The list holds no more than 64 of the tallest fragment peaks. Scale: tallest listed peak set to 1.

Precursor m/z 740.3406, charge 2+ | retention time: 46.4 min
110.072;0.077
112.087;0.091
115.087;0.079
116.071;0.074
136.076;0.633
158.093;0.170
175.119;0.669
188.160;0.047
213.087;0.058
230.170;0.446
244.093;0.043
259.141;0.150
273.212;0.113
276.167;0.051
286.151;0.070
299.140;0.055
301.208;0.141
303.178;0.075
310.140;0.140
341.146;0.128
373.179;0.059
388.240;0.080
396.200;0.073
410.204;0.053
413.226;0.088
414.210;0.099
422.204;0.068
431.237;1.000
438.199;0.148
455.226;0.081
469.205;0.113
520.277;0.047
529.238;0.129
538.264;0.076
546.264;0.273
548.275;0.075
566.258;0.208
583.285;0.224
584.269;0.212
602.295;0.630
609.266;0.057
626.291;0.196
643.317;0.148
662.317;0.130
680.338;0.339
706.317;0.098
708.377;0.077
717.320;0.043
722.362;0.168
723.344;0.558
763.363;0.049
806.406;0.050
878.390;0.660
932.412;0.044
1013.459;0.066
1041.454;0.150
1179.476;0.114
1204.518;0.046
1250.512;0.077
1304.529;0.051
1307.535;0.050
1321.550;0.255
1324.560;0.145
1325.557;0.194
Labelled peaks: 175.119 (y1), 276.167 (y2), 602.295 (y4), 717.320 (y5), 932.412 (y7), 1179.476 (y9), 301.208 (b1), 388.240 (b2), 548.275 (b3), 662.317 (b4), 763.363 (b5), 878.390 (b6), 1041.454 (b7), 1204.518 (b8), 158.093 (y1-NH3), 259.141 (y2-NH3), 422.204 (y3-NH3), 273.212 (a1), 520.277 (a3), 1013.459 (a7), 112.087 (R-NH3 immonium), 136.076 (Y immonium), 230.170 (intact tag)
Ranking:
1. (tmt)-ASC(cam)NTDYYTR [firm, 99%]
PTMs: a TMT 6/10/11-plex tag on the N-terminus and carbamidomethylation on C3; Calculated mass: 1478.6663 Da; Precursor mass error: +0.2 ppm; Intensity explained: 43%; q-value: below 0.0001; Order taken from the database: none

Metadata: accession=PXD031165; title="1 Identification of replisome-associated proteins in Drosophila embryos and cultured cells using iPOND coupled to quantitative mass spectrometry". organism=Drosophila melanogaster. The digest was prepared with trypsin. These are HCD spectra.